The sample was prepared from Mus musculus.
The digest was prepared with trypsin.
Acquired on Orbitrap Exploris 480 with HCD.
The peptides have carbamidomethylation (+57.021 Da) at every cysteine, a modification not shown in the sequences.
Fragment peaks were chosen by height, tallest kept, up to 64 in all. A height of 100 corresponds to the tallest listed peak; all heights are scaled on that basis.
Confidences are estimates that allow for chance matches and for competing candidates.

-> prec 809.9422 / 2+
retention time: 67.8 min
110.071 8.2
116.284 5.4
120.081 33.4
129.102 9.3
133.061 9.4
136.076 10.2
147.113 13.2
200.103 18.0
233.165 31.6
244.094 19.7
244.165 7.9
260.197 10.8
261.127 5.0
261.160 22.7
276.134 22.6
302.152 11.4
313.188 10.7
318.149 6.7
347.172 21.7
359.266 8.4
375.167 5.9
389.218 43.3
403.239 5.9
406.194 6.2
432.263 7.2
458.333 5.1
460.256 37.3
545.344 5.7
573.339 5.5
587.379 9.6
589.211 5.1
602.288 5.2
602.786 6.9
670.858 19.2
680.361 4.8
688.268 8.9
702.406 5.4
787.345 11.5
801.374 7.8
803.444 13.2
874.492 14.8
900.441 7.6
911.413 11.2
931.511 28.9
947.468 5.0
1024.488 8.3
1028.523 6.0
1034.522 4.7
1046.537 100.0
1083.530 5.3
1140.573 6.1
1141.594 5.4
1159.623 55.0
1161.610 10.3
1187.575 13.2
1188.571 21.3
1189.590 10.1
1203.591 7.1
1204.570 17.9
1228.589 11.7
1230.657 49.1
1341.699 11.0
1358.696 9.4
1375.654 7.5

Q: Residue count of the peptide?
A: A total of 15 residues.

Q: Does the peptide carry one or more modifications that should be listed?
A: Affirmative: deamidation on N6.

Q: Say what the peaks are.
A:
mz,ion
147.113,y1
260.197,y2
359.266,y3
458.333,y4
587.379,y5
702.406,y6
803.444,y7
874.492,y8
931.511,y9
1046.537,y10
1159.623,y11
1230.657,y12
261.160,b2
389.218,b3
460.256,b4
573.339,b5
129.102,y1-H2O
1028.523,y10-H2O
1341.699,y13-NH3
670.858,y13-H2O(2+)
900.441,b9-NH3
233.165,a2
432.263,a4
545.344,a5
200.103,QA internal
244.094,N(+0.98)GA internal
276.134,FQ internal
313.188,QAL internal
347.172,FQA internal
120.081,imm F

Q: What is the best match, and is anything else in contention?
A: IFQALN(+0.98)GATDEVVLK
Certainty: very high, 99%
Close rivals: nothing close

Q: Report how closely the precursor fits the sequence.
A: Compared with the calculated m/z (809.9380), the error amounts to +5.2 ppm.